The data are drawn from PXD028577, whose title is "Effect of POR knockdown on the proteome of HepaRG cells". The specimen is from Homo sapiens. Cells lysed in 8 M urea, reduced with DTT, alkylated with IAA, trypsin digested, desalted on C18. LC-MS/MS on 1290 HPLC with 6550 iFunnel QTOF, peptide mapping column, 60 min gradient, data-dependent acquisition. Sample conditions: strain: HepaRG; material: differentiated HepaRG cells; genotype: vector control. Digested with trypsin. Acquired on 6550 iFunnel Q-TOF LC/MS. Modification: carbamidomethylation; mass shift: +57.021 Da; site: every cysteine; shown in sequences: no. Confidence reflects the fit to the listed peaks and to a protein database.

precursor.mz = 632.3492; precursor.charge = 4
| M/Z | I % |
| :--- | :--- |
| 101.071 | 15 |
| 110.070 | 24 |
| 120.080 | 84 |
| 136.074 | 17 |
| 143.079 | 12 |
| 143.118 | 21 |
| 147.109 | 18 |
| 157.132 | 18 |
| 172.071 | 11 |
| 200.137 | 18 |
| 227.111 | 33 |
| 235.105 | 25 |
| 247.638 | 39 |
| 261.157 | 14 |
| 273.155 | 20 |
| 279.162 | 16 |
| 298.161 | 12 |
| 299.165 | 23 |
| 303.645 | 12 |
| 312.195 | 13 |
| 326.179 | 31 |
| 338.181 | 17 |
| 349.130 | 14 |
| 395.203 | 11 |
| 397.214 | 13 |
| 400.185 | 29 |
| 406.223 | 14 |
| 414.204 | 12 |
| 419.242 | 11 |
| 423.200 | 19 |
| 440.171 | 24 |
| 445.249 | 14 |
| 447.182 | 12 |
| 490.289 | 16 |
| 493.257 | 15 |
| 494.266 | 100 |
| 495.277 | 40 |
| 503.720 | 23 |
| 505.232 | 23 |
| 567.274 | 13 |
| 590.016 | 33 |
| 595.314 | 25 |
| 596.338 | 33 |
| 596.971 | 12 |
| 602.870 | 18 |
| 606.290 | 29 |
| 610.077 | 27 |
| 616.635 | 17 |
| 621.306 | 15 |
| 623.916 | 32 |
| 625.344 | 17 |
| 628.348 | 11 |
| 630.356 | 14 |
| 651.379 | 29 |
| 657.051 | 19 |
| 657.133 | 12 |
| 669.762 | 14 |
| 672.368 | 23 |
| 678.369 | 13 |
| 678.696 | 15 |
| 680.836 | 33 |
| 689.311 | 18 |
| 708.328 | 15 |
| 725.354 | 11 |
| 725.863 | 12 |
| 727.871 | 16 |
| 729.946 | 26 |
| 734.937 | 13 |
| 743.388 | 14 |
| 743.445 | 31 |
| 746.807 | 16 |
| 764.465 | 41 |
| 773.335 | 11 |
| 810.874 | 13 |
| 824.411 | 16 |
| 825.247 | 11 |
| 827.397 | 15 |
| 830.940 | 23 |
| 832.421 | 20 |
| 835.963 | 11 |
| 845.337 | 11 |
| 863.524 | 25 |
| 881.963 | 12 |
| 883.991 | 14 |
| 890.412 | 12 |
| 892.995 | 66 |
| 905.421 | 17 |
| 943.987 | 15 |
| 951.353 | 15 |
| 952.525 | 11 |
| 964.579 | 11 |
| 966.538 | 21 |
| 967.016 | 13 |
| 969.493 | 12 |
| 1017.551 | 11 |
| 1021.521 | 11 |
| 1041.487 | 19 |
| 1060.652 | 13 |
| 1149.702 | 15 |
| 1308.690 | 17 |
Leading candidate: LLSHSLLVTLASHLPSDFTPAVHA (99%)
PTMs: none | Theoretical neutral mass: 2525.3642 Da | Explained intensity: 37% | Observed mass: 2525.368 Da | Peptide ends: one end was not made by the enzyme | Order not shown by the fragments: L1-L6, A11-L14, P15-D17, H23-A24
Ions assigned: {"227.111": "y2+", "326.179": "y3+", "397.214": "y4+", "494.266": "y5+", "247.638": "y5++", "595.314": "y6+", "298.161": "y6++", "1041.487": "y10+", "725.354": "y14++", "832.421": "y16++", "881.963": "y17++", "651.379": "b6+", "764.465": "b7+", "863.524": "b8+", "964.579": "b9+", "743.445": "b14++", "892.995": "b17++", "966.538": "b18++", "678.369": "b19+++", "680.836": "y13-H2O++", "883.991": "b17-H2O++", "338.181": "internal LSH", "447.182": "internal PSDF", "110.070": "imm(H)", "120.080": "imm(F)"}